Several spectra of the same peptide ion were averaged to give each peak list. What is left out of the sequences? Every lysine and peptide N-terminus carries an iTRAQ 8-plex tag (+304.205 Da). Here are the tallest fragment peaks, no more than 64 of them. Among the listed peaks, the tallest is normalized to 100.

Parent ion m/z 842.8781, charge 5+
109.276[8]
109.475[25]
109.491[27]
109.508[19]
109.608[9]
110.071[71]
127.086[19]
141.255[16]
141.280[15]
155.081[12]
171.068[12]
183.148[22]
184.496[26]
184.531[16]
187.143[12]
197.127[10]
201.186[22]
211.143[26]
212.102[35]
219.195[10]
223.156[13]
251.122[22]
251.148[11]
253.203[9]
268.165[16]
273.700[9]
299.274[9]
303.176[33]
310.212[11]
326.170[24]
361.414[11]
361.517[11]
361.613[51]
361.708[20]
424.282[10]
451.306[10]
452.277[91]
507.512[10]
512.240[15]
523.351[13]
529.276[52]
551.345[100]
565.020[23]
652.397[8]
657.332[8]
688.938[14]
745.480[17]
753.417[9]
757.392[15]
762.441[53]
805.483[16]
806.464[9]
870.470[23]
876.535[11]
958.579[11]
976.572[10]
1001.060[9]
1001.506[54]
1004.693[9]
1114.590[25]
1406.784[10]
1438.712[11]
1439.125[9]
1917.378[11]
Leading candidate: FVPNITIGPLVVDALRPVTDLPLDVHLMIVEPEQR, probable
Theoretical neutral mass: 4209.3542 Da
Intensity explained: 59%
Source protein: Ribulose-5-phosphate-3-epimerase, chloroplastic (RPE, Q9SAU2)
Position in protein: 96-130
Order taken from the database: P3-N4, I5-T6, I7-H26, V30-E31, P32-E33, Q34-R35
What each peak is:
immonium H: 110.071
GP-CO internal: 127.086
GP internal: 155.081
PL-CO internal: 183.148
VP internal: 197.127
PL internal: 211.143
PN internal: 212.102
HL-CO internal: 223.156
HL internal: 251.148
IGP internal: 268.165
y2: 303.176
PLV internal: 310.212
DLP internal: 326.170
a1: 424.282
b1: 452.277
y4-NH3: 512.240
a2: 523.351
y4: 529.276
b2: 551.345
y6: 757.392
b4: 762.441
y7: 870.470
b6-H2O: 958.579
b6: 976.572
y8: 1001.506
y9: 1114.590

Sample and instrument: Species of origin: Arabidopsis thaliana. Fragment ions were generated by HCD.